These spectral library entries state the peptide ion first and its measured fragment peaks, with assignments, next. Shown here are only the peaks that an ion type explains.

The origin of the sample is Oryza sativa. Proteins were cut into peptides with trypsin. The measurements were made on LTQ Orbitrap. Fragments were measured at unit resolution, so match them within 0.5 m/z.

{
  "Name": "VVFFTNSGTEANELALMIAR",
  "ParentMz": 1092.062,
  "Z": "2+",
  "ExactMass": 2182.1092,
  "ms2": [[359.28, 28, "y3"], [490.30, 73, "y4"], [603.31, 52, "y5"], [674.31, 56, "y6"], [777.46, 32, "b7-H2O"], [787.14, 27, "y7"], [919.34, 30, "y17^2+"], [935.26, 26, "b9-H2O"], [992.71, 46, "y18^2+"], [1030.51, 100, "y9"], [1064.33, 70, "b10-H2O"], [1065.31, 46, "b10-H2O isotope"], [1230.53, 65, "y11"], [1331.47, 48, "y12"], [1388.60, 75, "y13"], [1475.38, 54, "y14"], [1589.41, 45, "y15"], [1673.60, 25, "y16-NH3"], [1675.69, 32, "b16-H2O"]]
}
Probability correct: 99%

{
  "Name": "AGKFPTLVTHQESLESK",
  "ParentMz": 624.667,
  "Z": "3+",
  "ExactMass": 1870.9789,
  "ms2": [[234.17, 10, "y2"], [257.12, 3, "b3"], [386.33, 7, "b4-H2O"], [404.34, 38, "b4"], [405.45, 8, "b4 isotope"], [479.46, 8, "y8^2+"], [517.95, 4, "b10-H2O^2+"], [527.00, 3, "b10^2+"], [529.84, 5, "y9^2+"], [563.50, 4, "y5"], [579.41, 5, "y10^2+"], [582.23, 16, "y15^3+ or b11-H2O^2+"], [686.59, 6, "y12^2+"], [715.50, 4, "b7"], [726.20, 17, "y13-H2O^2+"], [734.91, 89, "y13^2+"], [755.74, 6, "b14^2+"], [799.44, 6, "y14-H2O^2+"], [803.45, 5, "y7-NH3"], [808.65, 100, "y14^2+"], [814.37, 4, "b8"], [819.93, 32, "b15^2+"], [820.59, 23, "y7"], [915.66, 3, "b9"], [957.52, 6, "y8"], [1058.48, 11, "y9"], [1059.55, 4, "y9 isotope"]]
}
Probability correct: 99%

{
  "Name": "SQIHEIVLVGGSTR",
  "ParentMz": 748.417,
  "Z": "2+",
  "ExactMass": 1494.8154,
  "ms2": [[420.16, 16, "y4"], [466.21, 19, "b4"], [477.32, 100, "y5"], [478.40, 7, "y5 isotope"], [575.49, 8, "y11-H2O^2+"], [576.37, 55, "y6"], [584.60, 79, "y11^2+"], [595.27, 50, "b5"], [596.28, 8, "b5 isotope"], [641.00, 32, "y12^2+"], [680.32, 7, "a6"], [689.40, 74, "y7"], [708.40, 55, "b6"], [709.42, 9, "b6 isotope"], [739.49, 26, "prec-H2O^2+"], [788.44, 92, "y8"], [789.53, 15, "y8 isotope"], [807.29, 56, "b7"], [808.31, 7, "b7 isotope"], [901.45, 87, "y9"], [920.37, 46, "b8"], [921.41, 9, "b8 isotope"], [1019.53, 61, "b9"], [1020.63, 9, "b9 isotope"], [1030.48, 83, "y10"], [1031.66, 17, "y10 isotope"], [1076.50, 14, "b10"], [1167.57, 44, "y11"], [1168.61, 15, "y11 isotope"], [1280.58, 8, "y12"]]
}
Probability correct: 99%